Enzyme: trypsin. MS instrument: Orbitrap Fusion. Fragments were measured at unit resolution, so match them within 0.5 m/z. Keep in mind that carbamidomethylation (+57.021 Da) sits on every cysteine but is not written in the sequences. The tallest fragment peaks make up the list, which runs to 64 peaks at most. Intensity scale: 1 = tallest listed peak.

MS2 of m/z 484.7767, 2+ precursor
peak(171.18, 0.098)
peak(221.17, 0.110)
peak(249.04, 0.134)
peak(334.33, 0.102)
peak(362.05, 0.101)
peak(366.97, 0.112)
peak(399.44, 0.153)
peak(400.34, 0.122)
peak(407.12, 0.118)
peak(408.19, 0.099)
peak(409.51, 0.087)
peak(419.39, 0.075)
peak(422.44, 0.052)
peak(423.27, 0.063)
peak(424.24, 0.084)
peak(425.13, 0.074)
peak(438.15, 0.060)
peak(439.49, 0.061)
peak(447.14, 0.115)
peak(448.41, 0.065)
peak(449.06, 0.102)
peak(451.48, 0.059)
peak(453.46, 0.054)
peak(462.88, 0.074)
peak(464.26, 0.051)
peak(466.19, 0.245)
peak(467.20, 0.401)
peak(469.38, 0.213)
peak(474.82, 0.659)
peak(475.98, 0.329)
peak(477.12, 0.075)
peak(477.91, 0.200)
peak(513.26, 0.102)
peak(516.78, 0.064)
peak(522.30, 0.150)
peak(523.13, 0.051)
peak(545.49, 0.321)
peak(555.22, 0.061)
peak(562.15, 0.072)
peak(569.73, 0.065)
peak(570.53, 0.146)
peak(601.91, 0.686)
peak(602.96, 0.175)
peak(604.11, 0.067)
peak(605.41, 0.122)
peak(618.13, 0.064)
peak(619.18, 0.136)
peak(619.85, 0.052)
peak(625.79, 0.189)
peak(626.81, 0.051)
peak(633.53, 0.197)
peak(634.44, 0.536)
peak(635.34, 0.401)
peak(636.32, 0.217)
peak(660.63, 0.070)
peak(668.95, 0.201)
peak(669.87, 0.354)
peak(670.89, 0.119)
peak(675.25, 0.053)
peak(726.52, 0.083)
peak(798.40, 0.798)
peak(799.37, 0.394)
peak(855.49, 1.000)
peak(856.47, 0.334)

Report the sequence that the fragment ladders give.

With a charge of 2+, the precursor at m/z 484.7767 amounts to 967.539 Da as a neutral molecule.

y fragments, read from the C-terminus, starting with one water and one proton (19.018):
y(n) 407.12: +388.10 = a stretch of undetermined residues
y(n) 522.30: +115.18 = D
y(n) 635.34: +113.04 = L/I
y(n) 798.40: +163.06 = Y
y(n) 855.49: +57.09 = G
Taking the last y ion from MH+ leaves 113.06 = L/I

Reading from the N-terminal end, the b series starts at a proton (1.007):
b2 171.18: +170.17 = a mass that would fit A + V, or G + L/I
b3 334.33: +163.15 = Y
b4 447.14: +112.81 = L/I
b5 562.15: +115.01 = D
b6 675.25: +113.10 = L/I
Subtract the last b ion from the whole peptide (MH+, less water): 275.29 = a mass that would fit C(+57.02) + D, or F + K/Q, or K/Q + M(+15.99)

Putting the steps together: LGYLDL(275.29 Da). This is not a full sequence. I and L are not distinguished.

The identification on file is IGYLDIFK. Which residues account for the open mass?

FK accounts for the 275.29 gap (calc. 275.163).
Whole peptide: calculated 967.538 Da, measured 967.539.

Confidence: near certain, 99%
Assigned peaks:
407.12  y3
522.30  y4
635.34  y5
798.40  y6
855.49  y7
171.18  b2
334.33  b3
447.14  b4
562.15  b5
675.25  b6
523.13  y4 iso1
636.32  y5 iso1
799.37  y6 iso1
856.47  y7 iso1